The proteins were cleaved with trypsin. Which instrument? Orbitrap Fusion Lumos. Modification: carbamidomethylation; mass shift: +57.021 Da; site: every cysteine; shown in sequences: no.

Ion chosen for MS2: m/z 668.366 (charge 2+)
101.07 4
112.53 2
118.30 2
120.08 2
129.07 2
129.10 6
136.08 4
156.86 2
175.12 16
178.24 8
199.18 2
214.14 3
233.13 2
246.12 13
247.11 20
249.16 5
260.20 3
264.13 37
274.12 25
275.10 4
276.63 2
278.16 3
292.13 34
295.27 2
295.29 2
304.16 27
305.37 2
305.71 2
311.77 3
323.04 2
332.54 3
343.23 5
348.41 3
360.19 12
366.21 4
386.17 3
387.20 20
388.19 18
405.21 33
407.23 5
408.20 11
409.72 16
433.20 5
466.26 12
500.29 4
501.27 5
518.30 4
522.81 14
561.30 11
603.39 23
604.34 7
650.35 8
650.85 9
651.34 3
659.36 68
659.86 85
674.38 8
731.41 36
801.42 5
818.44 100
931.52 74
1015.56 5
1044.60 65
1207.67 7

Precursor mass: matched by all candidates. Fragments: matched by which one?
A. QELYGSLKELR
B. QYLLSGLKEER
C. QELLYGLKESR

B fits best. Number of matched b and y ions: 3 for A, 18 for B and 3 for C.

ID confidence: near certain, 99%
Annotated peaks: {"101.07": "a1", "136.08": "imm Y", "175.12": "y1", "264.13": "a2", "274.12": "b2-H2O", "275.10": "b2-NH3", "292.13": "b2", "304.16": "y2", "366.21": "y6++", "387.20": "b3-H2O", "388.19": "b3-NH3", "405.21": "b3", "409.72": "y7++", "433.20": "y3", "466.26": "y8++", "500.29": "b4-H2O", "501.27": "b4-NH3", "518.30": "b4", "522.81": "y9++", "561.30": "y4", "604.34": "y10++", "659.36": "precursor-H2O++", "659.86": "precursor-NH3++", "674.38": "y5", "731.41": "y6", "801.42": "y7-NH3", "818.44": "y7", "931.52": "y8", "1044.60": "y9", "1207.67": "y10"}